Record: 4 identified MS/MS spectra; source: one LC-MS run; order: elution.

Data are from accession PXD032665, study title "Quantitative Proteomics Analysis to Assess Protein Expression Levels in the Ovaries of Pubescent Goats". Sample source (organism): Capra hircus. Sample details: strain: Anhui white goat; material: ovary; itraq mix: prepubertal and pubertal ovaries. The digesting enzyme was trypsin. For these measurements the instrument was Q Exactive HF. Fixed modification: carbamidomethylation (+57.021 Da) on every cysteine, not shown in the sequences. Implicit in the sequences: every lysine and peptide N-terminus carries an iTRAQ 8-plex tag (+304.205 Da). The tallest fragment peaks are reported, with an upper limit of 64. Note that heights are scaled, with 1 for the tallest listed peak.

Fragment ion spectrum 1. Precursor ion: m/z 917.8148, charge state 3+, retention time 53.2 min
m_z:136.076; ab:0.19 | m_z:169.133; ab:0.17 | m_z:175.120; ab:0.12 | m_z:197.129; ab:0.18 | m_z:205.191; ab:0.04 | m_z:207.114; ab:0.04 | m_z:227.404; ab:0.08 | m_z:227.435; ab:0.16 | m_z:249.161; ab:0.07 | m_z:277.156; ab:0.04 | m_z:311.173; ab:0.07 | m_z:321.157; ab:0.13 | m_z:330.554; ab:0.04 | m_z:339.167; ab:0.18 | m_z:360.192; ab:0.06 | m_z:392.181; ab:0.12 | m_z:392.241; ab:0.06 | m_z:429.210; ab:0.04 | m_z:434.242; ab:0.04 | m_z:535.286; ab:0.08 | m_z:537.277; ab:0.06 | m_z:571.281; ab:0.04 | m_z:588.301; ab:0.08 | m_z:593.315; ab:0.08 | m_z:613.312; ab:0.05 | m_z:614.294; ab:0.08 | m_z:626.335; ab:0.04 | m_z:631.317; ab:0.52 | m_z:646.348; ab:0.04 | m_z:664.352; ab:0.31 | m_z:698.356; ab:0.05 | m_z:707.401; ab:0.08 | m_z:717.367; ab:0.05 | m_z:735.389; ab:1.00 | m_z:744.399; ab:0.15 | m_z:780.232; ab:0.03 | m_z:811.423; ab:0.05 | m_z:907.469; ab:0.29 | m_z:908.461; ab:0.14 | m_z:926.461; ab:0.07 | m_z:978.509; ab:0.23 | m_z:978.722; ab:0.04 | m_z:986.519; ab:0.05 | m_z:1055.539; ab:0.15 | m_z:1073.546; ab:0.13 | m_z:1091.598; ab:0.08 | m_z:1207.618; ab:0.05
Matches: {"SGGSAAPPGSPVYLDLAYLPSGGSAR": "90%"}
Monoisotopic mass: 2750.4182 Da
Matched intensity: 78%
Bonds covered: 12 of 25
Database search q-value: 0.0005
Precursor neutral mass: 2750.423 Da
Annotation:
m_z:136.076; ab:0.19; assignment:immonium Y | m_z:169.133; ab:0.17; assignment:internal PV-CO | m_z:175.120; ab:0.12; assignment:y1 | m_z:197.129; ab:0.18; assignment:internal PV | m_z:205.191; ab:0.04; assignment:? | m_z:207.114; ab:0.04; assignment:? | m_z:227.404; ab:0.08; assignment:? | m_z:227.435; ab:0.16; assignment:? | m_z:249.161; ab:0.07; assignment:internal YL-CO | m_z:277.156; ab:0.04; assignment:internal YL | m_z:311.173; ab:0.07; assignment:? | m_z:321.157; ab:0.13; assignment:? | m_z:330.554; ab:0.04; assignment:? | m_z:339.167; ab:0.18; assignment:internal PPGS | m_z:360.192; ab:0.06; assignment:internal PVY | m_z:392.181; ab:0.12; assignment:internal YLD | m_z:392.241; ab:0.06; assignment:b1 | m_z:429.210; ab:0.04; assignment:? | m_z:434.242; ab:0.04; assignment:? | m_z:535.286; ab:0.08; assignment:internal PPGSPV | m_z:537.277; ab:0.06; assignment:? | m_z:571.281; ab:0.04; assignment:? | m_z:588.301; ab:0.08; assignment:internal PVYLD | m_z:593.315; ab:0.08; assignment:b4 | m_z:613.312; ab:0.05; assignment:y7-H2O | m_z:614.294; ab:0.08; assignment:y7-NH3 | m_z:626.335; ab:0.04; assignment:? | m_z:631.317; ab:0.52; assignment:y7 | m_z:646.348; ab:0.04; assignment:b5-H2O | m_z:664.352; ab:0.31; assignment:b5 | m_z:698.356; ab:0.05; assignment:? | m_z:707.401; ab:0.08; assignment:a6 | m_z:717.367; ab:0.05; assignment:? | m_z:735.389; ab:1.00; assignment:b6 | m_z:744.399; ab:0.15; assignment:y8 | m_z:780.232; ab:0.03; assignment:? | m_z:811.423; ab:0.05; assignment:? | m_z:907.469; ab:0.29; assignment:y9 | m_z:908.461; ab:0.14; assignment:? | m_z:926.461; ab:0.07; assignment:? | m_z:978.509; ab:0.23; assignment:y10 | m_z:978.722; ab:0.04; assignment:? | m_z:986.519; ab:0.05; assignment:b9 | m_z:1055.539; ab:0.15; assignment:b10-H2O | m_z:1073.546; ab:0.13; assignment:b10 | m_z:1091.598; ab:0.08; assignment:y11 | m_z:1207.618; ab:0.05; assignment:?

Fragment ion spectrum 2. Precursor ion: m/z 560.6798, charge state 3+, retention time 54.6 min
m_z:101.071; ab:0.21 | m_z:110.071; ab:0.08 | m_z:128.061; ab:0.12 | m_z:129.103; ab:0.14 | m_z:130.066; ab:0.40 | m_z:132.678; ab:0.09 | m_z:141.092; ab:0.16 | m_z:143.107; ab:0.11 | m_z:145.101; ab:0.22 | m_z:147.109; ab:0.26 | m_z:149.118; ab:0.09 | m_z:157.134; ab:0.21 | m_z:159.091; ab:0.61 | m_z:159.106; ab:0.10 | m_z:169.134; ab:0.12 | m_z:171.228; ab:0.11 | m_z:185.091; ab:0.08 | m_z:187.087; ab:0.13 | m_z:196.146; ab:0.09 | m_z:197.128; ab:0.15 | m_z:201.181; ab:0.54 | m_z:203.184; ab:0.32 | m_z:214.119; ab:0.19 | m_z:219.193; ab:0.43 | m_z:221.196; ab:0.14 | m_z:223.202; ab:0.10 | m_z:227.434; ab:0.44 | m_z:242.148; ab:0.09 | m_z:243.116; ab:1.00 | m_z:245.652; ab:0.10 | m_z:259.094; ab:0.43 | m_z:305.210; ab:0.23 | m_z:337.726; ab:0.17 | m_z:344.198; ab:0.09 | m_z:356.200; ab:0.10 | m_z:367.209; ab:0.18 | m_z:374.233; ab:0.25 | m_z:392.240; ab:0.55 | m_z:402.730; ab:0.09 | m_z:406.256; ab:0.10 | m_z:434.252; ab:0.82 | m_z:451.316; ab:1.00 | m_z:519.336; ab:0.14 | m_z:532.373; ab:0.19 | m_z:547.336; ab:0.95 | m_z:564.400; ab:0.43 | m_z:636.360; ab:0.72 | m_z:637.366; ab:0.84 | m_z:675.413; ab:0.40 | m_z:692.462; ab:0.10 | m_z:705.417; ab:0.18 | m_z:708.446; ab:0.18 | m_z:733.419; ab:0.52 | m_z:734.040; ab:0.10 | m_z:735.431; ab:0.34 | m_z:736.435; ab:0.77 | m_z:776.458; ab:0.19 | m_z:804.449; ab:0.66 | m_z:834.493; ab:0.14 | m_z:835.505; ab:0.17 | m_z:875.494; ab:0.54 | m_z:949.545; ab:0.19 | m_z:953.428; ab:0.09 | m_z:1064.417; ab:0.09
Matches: {"ELWAALQLK": "99%"}
Monoisotopic mass: 1679.0232 Da
Matched intensity: 36%
Bonds covered: 8 of 8
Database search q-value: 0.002
Precursor neutral mass: 1679.018 Da
Annotation:
m_z:101.071; ab:0.21; assignment:immonium Q | m_z:110.071; ab:0.08; assignment:? | m_z:128.061; ab:0.12; assignment:? | m_z:129.103; ab:0.14; assignment:? | m_z:130.066; ab:0.40; assignment:? | m_z:132.678; ab:0.09; assignment:? | m_z:141.092; ab:0.16; assignment:? | m_z:143.107; ab:0.11; assignment:? | m_z:145.101; ab:0.22; assignment:? | m_z:147.109; ab:0.26; assignment:? | m_z:149.118; ab:0.09; assignment:? | m_z:157.134; ab:0.21; assignment:? | m_z:159.091; ab:0.61; assignment:immonium W | m_z:159.106; ab:0.10; assignment:? | m_z:169.134; ab:0.12; assignment:? | m_z:171.228; ab:0.11; assignment:? | m_z:185.091; ab:0.08; assignment:? | m_z:187.087; ab:0.13; assignment:? | m_z:196.146; ab:0.09; assignment:? | m_z:197.128; ab:0.15; assignment:? | m_z:201.181; ab:0.54; assignment:? | m_z:203.184; ab:0.32; assignment:? | m_z:214.119; ab:0.19; assignment:? | m_z:219.193; ab:0.43; assignment:? | m_z:221.196; ab:0.14; assignment:? | m_z:223.202; ab:0.10; assignment:? | m_z:227.434; ab:0.44; assignment:? | m_z:242.148; ab:0.09; assignment:? | m_z:243.116; ab:1.00; assignment:? | m_z:245.652; ab:0.10; assignment:? | m_z:259.094; ab:0.43; assignment:? | m_z:305.210; ab:0.23; assignment:cleaved tag | m_z:337.726; ab:0.17; assignment:? | m_z:344.198; ab:0.09; assignment:? | m_z:356.200; ab:0.10; assignment:? | m_z:367.209; ab:0.18; assignment:? | m_z:374.233; ab:0.25; assignment:? | m_z:392.240; ab:0.55; assignment:? | m_z:402.730; ab:0.09; assignment:? | m_z:406.256; ab:0.10; assignment:a1 | m_z:434.252; ab:0.82; assignment:b1 | m_z:451.316; ab:1.00; assignment:y1 | m_z:519.336; ab:0.14; assignment:a2 | m_z:532.373; ab:0.19; assignment:? | m_z:547.336; ab:0.95; assignment:b2 | m_z:564.400; ab:0.43; assignment:y2 | m_z:636.360; ab:0.72; assignment:? | m_z:637.366; ab:0.84; assignment:? | m_z:675.413; ab:0.40; assignment:? | m_z:692.462; ab:0.10; assignment:y3 | m_z:705.417; ab:0.18; assignment:a3 | m_z:708.446; ab:0.18; assignment:? | m_z:733.419; ab:0.52; assignment:b3 | m_z:734.040; ab:0.10; assignment:? | m_z:735.431; ab:0.34; assignment:? | m_z:736.435; ab:0.77; assignment:? | m_z:776.458; ab:0.19; assignment:a4 | m_z:804.449; ab:0.66; assignment:b4 | m_z:834.493; ab:0.14; assignment:? | m_z:835.505; ab:0.17; assignment:? | m_z:875.494; ab:0.54; assignment:b5 | m_z:949.545; ab:0.19; assignment:? | m_z:953.428; ab:0.09; assignment:? | m_z:1064.417; ab:0.09; assignment:?

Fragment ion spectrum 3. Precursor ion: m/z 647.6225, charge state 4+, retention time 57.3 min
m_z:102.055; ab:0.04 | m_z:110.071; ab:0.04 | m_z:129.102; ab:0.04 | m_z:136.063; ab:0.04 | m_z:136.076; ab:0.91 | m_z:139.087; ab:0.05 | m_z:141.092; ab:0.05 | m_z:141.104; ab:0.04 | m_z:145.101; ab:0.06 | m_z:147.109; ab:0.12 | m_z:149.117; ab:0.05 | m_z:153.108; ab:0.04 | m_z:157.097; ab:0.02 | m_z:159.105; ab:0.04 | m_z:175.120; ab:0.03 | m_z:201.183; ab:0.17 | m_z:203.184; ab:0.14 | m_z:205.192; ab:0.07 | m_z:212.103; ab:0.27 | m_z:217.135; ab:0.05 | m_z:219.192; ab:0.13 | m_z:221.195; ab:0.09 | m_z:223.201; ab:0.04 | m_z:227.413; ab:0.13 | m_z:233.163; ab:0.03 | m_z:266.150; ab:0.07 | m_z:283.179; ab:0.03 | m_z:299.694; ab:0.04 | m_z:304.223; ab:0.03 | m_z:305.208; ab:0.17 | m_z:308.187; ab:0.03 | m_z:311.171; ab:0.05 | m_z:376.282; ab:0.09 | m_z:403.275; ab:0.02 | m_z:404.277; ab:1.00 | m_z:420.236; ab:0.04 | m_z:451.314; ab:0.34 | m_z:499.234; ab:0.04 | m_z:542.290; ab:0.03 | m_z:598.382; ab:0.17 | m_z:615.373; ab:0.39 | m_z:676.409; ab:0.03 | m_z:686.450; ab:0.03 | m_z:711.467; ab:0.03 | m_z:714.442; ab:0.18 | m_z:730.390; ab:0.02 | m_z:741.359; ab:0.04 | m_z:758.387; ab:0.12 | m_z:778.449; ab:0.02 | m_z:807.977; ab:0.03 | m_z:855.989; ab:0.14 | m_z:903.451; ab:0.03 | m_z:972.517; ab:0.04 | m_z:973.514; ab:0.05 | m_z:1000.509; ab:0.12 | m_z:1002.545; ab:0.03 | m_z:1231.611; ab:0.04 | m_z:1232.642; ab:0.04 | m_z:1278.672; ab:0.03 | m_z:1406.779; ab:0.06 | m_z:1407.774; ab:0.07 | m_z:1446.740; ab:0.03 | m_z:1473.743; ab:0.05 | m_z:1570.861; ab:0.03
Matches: {"VPNVYPFDRLEIELFK": "99%"}
Monoisotopic mass: 2586.4671 Da
Matched intensity: 59%
Bonds covered: 8 of 15
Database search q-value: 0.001
Precursor neutral mass: 2586.461 Da
Annotation:
m_z:102.055; ab:0.04; assignment:immonium E | m_z:110.071; ab:0.04; assignment:? | m_z:129.102; ab:0.04; assignment:? | m_z:136.063; ab:0.04; assignment:? | m_z:136.076; ab:0.91; assignment:immonium Y | m_z:139.087; ab:0.05; assignment:? | m_z:141.092; ab:0.05; assignment:? | m_z:141.104; ab:0.04; assignment:? | m_z:145.101; ab:0.06; assignment:? | m_z:147.109; ab:0.12; assignment:? | m_z:149.117; ab:0.05; assignment:? | m_z:153.108; ab:0.04; assignment:? | m_z:157.097; ab:0.02; assignment:? | m_z:159.105; ab:0.04; assignment:? | m_z:175.120; ab:0.03; assignment:? | m_z:201.183; ab:0.17; assignment:? | m_z:203.184; ab:0.14; assignment:? | m_z:205.192; ab:0.07; assignment:? | m_z:212.103; ab:0.27; assignment:internal PN | m_z:217.135; ab:0.05; assignment:? | m_z:219.192; ab:0.13; assignment:? | m_z:221.195; ab:0.09; assignment:? | m_z:223.201; ab:0.04; assignment:? | m_z:227.413; ab:0.13; assignment:? | m_z:233.163; ab:0.03; assignment:? | m_z:266.150; ab:0.07; assignment:? | m_z:283.179; ab:0.03; assignment:? | m_z:299.694; ab:0.04; assignment:y2²⁺ | m_z:304.223; ab:0.03; assignment:? | m_z:305.208; ab:0.17; assignment:cleaved tag | m_z:308.187; ab:0.03; assignment:? | m_z:311.171; ab:0.05; assignment:internal PNV | m_z:376.282; ab:0.09; assignment:a1 | m_z:403.275; ab:0.02; assignment:? | m_z:404.277; ab:1.00; assignment:b1 | m_z:420.236; ab:0.04; assignment:? | m_z:451.314; ab:0.34; assignment:y1 | m_z:499.234; ab:0.04; assignment:? | m_z:542.290; ab:0.03; assignment:? | m_z:598.382; ab:0.17; assignment:y2 | m_z:615.373; ab:0.39; assignment:b3 | m_z:676.409; ab:0.03; assignment:y8²⁺ | m_z:686.450; ab:0.03; assignment:? | m_z:711.467; ab:0.03; assignment:y3 | m_z:714.442; ab:0.18; assignment:b4 | m_z:730.390; ab:0.02; assignment:? | m_z:741.359; ab:0.04; assignment:? | m_z:758.387; ab:0.12; assignment:? | m_z:778.449; ab:0.02; assignment:? | m_z:807.977; ab:0.03; assignment:? | m_z:855.989; ab:0.14; assignment:y11²⁺ | m_z:903.451; ab:0.03; assignment:? | m_z:972.517; ab:0.04; assignment:? | m_z:973.514; ab:0.05; assignment:? | m_z:1000.509; ab:0.12; assignment:? | m_z:1002.545; ab:0.03; assignment:? | m_z:1231.611; ab:0.04; assignment:? | m_z:1232.642; ab:0.04; assignment:? | m_z:1278.672; ab:0.03; assignment:? | m_z:1406.779; ab:0.06; assignment:? | m_z:1407.774; ab:0.07; assignment:? | m_z:1446.740; ab:0.03; assignment:? | m_z:1473.743; ab:0.05; assignment:? | m_z:1570.861; ab:0.03; assignment:?

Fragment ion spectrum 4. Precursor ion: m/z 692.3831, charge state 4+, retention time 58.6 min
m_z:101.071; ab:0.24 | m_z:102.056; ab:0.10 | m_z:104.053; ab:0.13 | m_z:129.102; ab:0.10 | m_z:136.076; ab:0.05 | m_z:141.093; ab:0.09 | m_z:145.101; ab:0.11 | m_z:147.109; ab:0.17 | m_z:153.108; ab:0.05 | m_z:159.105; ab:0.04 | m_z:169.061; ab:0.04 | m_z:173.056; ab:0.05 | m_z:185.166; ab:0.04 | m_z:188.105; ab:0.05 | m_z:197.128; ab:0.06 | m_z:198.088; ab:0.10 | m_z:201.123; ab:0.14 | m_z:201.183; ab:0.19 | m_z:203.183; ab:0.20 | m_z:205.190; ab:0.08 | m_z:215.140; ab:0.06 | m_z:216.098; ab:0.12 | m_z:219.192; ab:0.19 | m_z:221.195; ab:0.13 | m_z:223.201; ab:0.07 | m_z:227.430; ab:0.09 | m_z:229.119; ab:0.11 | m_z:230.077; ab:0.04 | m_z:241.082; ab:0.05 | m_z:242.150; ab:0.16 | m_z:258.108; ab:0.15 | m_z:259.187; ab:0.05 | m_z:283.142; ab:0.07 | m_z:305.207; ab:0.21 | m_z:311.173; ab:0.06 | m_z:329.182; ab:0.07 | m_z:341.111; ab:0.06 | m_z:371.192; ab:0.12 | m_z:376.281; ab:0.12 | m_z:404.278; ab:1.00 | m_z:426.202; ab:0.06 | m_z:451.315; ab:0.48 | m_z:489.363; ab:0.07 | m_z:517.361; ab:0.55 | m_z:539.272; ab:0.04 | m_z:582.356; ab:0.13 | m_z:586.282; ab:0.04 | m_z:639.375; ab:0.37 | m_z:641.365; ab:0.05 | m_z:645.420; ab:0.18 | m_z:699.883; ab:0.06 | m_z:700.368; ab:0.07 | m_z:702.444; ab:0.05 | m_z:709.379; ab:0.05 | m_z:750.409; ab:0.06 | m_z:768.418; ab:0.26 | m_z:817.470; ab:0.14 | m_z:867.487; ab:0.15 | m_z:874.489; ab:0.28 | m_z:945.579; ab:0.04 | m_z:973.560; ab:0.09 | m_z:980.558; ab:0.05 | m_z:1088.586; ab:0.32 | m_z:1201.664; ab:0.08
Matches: {"VIQGDGVDINTLQEIVEGMK": "99%"}
Monoisotopic mass: 2765.5095 Da
Matched intensity: 68%
Bonds covered: 15 of 19
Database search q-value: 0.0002
Precursor neutral mass: 2765.503 Da
Annotation:
m_z:101.071; ab:0.24; assignment:immonium Q | m_z:102.056; ab:0.10; assignment:immonium E | m_z:104.053; ab:0.13; assignment:immonium M | m_z:129.102; ab:0.10; assignment:? | m_z:136.076; ab:0.05; assignment:? | m_z:141.093; ab:0.09; assignment:? | m_z:145.101; ab:0.11; assignment:? | m_z:147.109; ab:0.17; assignment:? | m_z:153.108; ab:0.05; assignment:? | m_z:159.105; ab:0.04; assignment:? | m_z:169.061; ab:0.04; assignment:? | m_z:173.056; ab:0.05; assignment:internal GD | m_z:185.166; ab:0.04; assignment:? | m_z:188.105; ab:0.05; assignment:? | m_z:197.128; ab:0.06; assignment:? | m_z:198.088; ab:0.10; assignment:internal NT-H2O | m_z:201.123; ab:0.14; assignment:internal DI-CO | m_z:201.183; ab:0.19; assignment:? | m_z:203.183; ab:0.20; assignment:? | m_z:205.190; ab:0.08; assignment:? | m_z:215.140; ab:0.06; assignment:? | m_z:216.098; ab:0.12; assignment:internal NT | m_z:219.192; ab:0.19; assignment:? | m_z:221.195; ab:0.13; assignment:? | m_z:223.201; ab:0.07; assignment:? | m_z:227.430; ab:0.09; assignment:? | m_z:229.119; ab:0.11; assignment:internal DI | m_z:230.077; ab:0.04; assignment:internal GDG | m_z:241.082; ab:0.05; assignment:? | m_z:242.150; ab:0.16; assignment:internal IQ | m_z:258.108; ab:0.15; assignment:internal QE | m_z:259.187; ab:0.05; assignment:? | m_z:283.142; ab:0.07; assignment:? | m_z:305.207; ab:0.21; assignment:? | m_z:311.173; ab:0.06; assignment:? | m_z:329.182; ab:0.07; assignment:internal INT | m_z:341.111; ab:0.06; assignment:? | m_z:371.192; ab:0.12; assignment:internal LQE | m_z:376.281; ab:0.12; assignment:a1 | m_z:404.278; ab:1.00; assignment:b1 | m_z:426.202; ab:0.06; assignment:? | m_z:451.315; ab:0.48; assignment:y1 | m_z:489.363; ab:0.07; assignment:a2 | m_z:517.361; ab:0.55; assignment:b2 | m_z:539.272; ab:0.04; assignment:? | m_z:582.356; ab:0.13; assignment:y2 | m_z:586.282; ab:0.04; assignment:? | m_z:639.375; ab:0.37; assignment:y3 | m_z:641.365; ab:0.05; assignment:? | m_z:645.420; ab:0.18; assignment:b3 | m_z:699.883; ab:0.06; assignment:? | m_z:700.368; ab:0.07; assignment:? | m_z:702.444; ab:0.05; assignment:b4 | m_z:709.379; ab:0.05; assignment:? | m_z:750.409; ab:0.06; assignment:y4-H2O | m_z:768.418; ab:0.26; assignment:y4 | m_z:817.470; ab:0.14; assignment:b5 | m_z:867.487; ab:0.15; assignment:y5 | m_z:874.489; ab:0.28; assignment:b6 | m_z:945.579; ab:0.04; assignment:? | m_z:973.560; ab:0.09; assignment:b7 | m_z:980.558; ab:0.05; assignment:y6 | m_z:1088.586; ab:0.32; assignment:b8 | m_z:1201.664; ab:0.08; assignment:b9